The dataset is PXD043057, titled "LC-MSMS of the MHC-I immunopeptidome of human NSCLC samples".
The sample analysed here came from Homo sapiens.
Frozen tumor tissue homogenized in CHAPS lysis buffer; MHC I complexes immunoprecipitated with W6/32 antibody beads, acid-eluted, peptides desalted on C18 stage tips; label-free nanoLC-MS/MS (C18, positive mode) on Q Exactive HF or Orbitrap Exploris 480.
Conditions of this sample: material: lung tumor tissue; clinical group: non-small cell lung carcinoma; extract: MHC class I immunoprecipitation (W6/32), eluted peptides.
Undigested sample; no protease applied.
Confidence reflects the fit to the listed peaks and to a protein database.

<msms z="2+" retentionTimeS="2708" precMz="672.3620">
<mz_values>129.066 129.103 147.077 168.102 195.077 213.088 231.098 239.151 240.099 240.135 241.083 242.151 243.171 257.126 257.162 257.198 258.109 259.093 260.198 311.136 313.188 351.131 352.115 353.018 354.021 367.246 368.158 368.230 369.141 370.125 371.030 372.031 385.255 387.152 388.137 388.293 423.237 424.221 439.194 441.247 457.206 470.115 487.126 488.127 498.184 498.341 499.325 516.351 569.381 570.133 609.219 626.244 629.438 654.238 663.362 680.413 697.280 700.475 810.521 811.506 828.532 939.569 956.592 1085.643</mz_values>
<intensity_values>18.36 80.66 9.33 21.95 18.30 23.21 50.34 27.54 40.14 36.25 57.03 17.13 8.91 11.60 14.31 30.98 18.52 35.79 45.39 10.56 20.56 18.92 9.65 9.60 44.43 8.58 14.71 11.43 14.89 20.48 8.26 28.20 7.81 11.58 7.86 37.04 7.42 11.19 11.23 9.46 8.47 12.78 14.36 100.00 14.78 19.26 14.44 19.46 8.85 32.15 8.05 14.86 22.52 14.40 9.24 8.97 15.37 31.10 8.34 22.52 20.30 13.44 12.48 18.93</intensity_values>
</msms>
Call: EEEQQALQKKL (0.99)
Molecular formula: C57H98N16O21 | Calculated monoisotopic mass: 1342.7092 Da | Bond coverage: 8 of 10 | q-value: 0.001 | Neutral mass: 1342.709 Da | Order taken from the database: K10-L11
Matched peaks: 260.20 (y2); 388.29 (y3); 516.35 (y4); 629.44 (y5); 700.48 (y6); 828.53 (y7); 956.59 (y8); 1085.64 (y9); 259.09 (b2); 388.14 (b3); 243.17 (y2-NH3); 498.34 (y4-H2O); 499.33 (y4-NH3); 811.51 (y7-NH3); 939.57 (y8-NH3); 241.08 (b2-H2O); 370.13 (b3-H2O); 498.18 (b4-H2O); 626.24 (b5-H2O); 697.28 (b6-H2O); 231.10 (a2); 663.36 (p-H2O^2); 313.19 (internal QAL); 369.14 (internal EEQ-H2O); 385.26 (internal QKK); 387.15 (internal EEQ); 441.25 (internal QQAL); 457.21 (internal EQQA)